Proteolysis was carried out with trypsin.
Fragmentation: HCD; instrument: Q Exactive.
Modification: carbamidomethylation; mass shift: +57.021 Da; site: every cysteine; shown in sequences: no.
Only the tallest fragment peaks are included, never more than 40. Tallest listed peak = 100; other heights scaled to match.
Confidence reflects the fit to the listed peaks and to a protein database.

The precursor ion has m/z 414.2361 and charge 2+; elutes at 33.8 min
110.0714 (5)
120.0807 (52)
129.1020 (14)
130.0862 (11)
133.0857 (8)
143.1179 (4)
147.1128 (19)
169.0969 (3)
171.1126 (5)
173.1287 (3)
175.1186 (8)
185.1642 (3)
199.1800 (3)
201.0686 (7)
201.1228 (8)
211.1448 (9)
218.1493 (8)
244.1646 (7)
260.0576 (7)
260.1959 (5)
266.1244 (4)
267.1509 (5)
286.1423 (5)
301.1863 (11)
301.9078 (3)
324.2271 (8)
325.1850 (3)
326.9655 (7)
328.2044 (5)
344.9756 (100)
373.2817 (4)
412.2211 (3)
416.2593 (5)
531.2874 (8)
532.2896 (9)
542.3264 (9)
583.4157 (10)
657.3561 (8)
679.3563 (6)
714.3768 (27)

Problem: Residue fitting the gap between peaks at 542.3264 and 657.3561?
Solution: Gap 115.0297: aspartate (D), residue mass 115.0269.

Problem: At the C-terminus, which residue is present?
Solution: Lysine, K.

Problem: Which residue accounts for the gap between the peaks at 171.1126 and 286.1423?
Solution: The step is 115.0297; aspartate (D) has residue mass 115.0269 and matches it.

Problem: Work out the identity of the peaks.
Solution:
y1 +K	147.1128
y2 +P	244.1646
y3 +G	301.1863
y5 +LQ	542.3264
y6 +D	657.3561
y7 +G	714.3768
b2 +LG	171.1126
b3 +D	286.1423
y1-H2O	129.1020
y1-NH3	130.0862
y4-NH3	412.2211
a2	143.1179

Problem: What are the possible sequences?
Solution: {"LGDLQGPK": "99%"}

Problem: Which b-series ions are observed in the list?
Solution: b2 and b3.